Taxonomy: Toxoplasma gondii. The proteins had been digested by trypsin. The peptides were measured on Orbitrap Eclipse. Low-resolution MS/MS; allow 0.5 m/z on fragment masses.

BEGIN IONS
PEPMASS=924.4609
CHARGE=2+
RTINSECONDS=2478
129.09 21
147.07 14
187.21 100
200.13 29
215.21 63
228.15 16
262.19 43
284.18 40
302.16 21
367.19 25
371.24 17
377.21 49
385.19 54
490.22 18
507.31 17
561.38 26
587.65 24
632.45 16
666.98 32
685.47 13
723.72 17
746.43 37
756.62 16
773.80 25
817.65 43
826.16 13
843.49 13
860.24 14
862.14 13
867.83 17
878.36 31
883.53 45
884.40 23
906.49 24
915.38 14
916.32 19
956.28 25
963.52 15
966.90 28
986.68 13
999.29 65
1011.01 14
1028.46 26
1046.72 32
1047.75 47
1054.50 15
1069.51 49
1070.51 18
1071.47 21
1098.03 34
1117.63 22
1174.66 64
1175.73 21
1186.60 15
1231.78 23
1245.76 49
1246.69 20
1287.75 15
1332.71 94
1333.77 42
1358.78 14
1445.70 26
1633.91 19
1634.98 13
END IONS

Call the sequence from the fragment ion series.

Neutral mass 1846.907 Da (precursor m/z 924.4609, 2+).

For the y series, read from the C-terminus and start from water plus a proton (19.018):
y1 147.07: +128.05 = K/Q
y2 262.19: +115.12 = D
y3 377.21: +115.02 = D
y4 490.22: +113.01 = L/I
y5 561.38: +71.16 = A
y6 632.45: +71.07 = A
y7 746.43: +113.98 = N
y8 883.53: +137.10 = H
y9 1046.72: +163.19 = Y
y10 1117.63: +70.91 = A
y11 1174.66: +57.03 = G
y12 1245.76: +71.10 = A
y13 1332.71: +86.95 = S
y14 1445.70: +112.99 = L/I
y16 1633.91: +188.21 = a gap that could be G + M, or S + T
From the last y ion to the intact peptide (MH+): 214.00 = a gap that could be D + V, or L/I + T

From the N-terminus, the b series, with one proton (1.007) as its origin:
b2 215.21: +214.20 = a gap that could be D + V, or L/I + T
b3 302.16: +86.95 = S
b? 1287.75: +985.59 = an open gap
b? 1358.78: +71.03 = A

The complement of y 1445.70 lies 101.06 from b 302.16: T

Result: [214.20 Da]STLSAGAYHNAALDD(K/Q), incomplete where a mass is shown. Any L could be I.

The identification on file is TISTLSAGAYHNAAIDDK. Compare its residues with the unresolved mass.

Gap 214.20 -> TI (214.132)
Peptide mass: 1846.906 Da (calculated).

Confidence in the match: almost certain, 99%
Fragment annotation:
* 147.07 = y1
* 262.19 = y2
* 377.21 = y3
* 490.22 = y4
* 561.38 = y5
* 632.45 = y6
* 746.43 = y7
* 883.53 = y8
* 1046.72 = y9
* 1117.63 = y10
* 1174.66 = y11
* 1245.76 = y12
* 1332.71 = y13
* 666.98 = y13(2+)
* 1445.70 = y14
* 723.72 = y14(2+)
* 1633.91 = y16
* 817.65 = y16(2+)
* 215.21 = b2
* 302.16 = b3
* 1287.75 = b13
* 1358.78 = b14
* 129.09 = y1-H2O
* 284.18 = b3-H2O
* 187.21 = a2
* 915.38 = precursor-H2O(2+)
* 884.40 = y8 isotope
* 1175.73 = y11 isotope
* 1246.69 = y12 isotope
* 1333.77 = y13 isotope
* 1634.98 = y16 isotope